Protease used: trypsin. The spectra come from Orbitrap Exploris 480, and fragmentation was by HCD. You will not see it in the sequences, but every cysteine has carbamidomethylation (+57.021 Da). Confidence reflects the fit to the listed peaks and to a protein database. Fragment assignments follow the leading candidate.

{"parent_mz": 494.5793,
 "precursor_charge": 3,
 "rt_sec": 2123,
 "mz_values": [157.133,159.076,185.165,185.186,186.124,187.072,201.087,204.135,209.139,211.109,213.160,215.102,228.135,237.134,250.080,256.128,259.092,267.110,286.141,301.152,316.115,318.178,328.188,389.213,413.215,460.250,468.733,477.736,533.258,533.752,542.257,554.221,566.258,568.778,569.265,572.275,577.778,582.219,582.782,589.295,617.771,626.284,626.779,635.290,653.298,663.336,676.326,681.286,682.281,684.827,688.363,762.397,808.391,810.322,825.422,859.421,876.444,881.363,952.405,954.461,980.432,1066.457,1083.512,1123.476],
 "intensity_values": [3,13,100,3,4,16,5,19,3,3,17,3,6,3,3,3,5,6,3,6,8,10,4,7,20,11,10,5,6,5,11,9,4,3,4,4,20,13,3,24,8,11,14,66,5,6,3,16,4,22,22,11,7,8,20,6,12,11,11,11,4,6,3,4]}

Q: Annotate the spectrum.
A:
m/z 159.076: internal-DA-CO
m/z 185.165: a2
m/z 186.124: y2-H2O
m/z 187.072: internal-DA
m/z 201.087: internal-AE
m/z 204.135: y2
m/z 209.139: internal-HV-CO
m/z 213.160: b2
m/z 215.102: internal-VD
m/z 237.134: internal-HV
m/z 259.092: internal-EE
m/z 267.110: internal-EH
m/z 286.141: internal-VDA
m/z 301.152: y3-NH3
m/z 316.115: internal-DAE
m/z 318.178: y3
m/z 328.188: b3
m/z 389.213: y4
m/z 413.215: y8++
m/z 460.250: y5
m/z 468.733: y9-H2O++
m/z 477.736: y9++
m/z 533.258: y10-H2O++
m/z 533.752: y10-NH3++
m/z 542.257: y10++
m/z 568.778: y11-H2O++
m/z 569.265: y11-NH3++
m/z 572.275: y6-NH3
m/z 577.778: y11++
m/z 582.782: b11++
m/z 589.295: y6
m/z 626.284: y12-H2O++
m/z 626.779: y12-NH3++
m/z 635.290: y12++
m/z 684.827: y13++
m/z 688.363: y7
m/z 808.391: y8-NH3
m/z 825.422: y8
m/z 954.461: y9
m/z 1083.512: y10

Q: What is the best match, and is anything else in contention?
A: LVDAEEHVEAANGK [near certain]

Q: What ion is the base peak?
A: m/z 185.165 is assigned as a2, that is, the first 2 residues (LV), charge 1+, minus CO.

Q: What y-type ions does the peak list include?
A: y2, y3, y4, y5, y6, y7, y8, y9, y10, y11, y12 and y13.

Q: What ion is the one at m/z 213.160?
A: m/z 213.160 is assigned as b2, that is, the first 2 residues (LV), charge 1+.